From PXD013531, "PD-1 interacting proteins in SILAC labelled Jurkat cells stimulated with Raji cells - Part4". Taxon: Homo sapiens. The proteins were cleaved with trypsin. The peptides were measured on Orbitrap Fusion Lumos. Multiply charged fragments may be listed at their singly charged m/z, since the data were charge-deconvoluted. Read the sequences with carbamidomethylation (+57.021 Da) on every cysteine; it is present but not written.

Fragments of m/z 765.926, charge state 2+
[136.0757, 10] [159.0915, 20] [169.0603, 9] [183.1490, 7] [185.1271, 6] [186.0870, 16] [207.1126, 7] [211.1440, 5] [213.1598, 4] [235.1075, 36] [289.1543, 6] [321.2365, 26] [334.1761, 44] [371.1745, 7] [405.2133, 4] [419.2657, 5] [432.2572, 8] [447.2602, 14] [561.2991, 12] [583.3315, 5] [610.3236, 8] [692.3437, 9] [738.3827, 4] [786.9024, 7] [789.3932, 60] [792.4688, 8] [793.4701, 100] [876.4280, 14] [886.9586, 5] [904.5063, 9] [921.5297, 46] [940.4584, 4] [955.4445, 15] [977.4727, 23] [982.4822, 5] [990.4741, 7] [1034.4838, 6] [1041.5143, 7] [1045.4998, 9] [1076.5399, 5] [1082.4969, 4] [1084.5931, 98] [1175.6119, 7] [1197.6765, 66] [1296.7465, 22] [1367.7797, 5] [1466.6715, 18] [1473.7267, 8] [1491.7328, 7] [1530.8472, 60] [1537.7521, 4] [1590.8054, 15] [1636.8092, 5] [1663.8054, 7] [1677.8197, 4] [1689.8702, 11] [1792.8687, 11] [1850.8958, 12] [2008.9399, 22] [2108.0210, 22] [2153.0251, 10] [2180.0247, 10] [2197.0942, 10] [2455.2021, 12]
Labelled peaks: 136.0757 (imm(Y)), 183.1490 (internal-PL-CO), 185.1271 (y1), 207.1126 (a2), 211.1440 (internal-PL), 213.1598 (internal-VL), 235.1075 (b2), 321.2365 (y2), 334.1761 (b3), 405.2133 (internal-LYQ), 419.2657 (a4), 447.2602 (b4), 583.3315 (y4), 610.3236 (b5), 738.3827 (b6), 793.4701 (y6), 904.5063 (y7-NH3), 921.5297 (y7), 1084.5931 (y8), 1197.6765 (y9), 1296.7465 (y10), 1367.7797 (y11), 1530.8472 (precursor)
Candidate: YAVLYQPLFDK(+8)R(+10), secure
Modified residues: a heavy SILAC label on K11 and a heavy SILAC label on R12
Elemental formula: C61[13C]12H109N11[15N]6O18
Intensity explained: 56%
Source protein: Nucleosome assembly protein 1-like 1 (NAP1L1, P55209)
Measured neutral mass: 1529.837 Da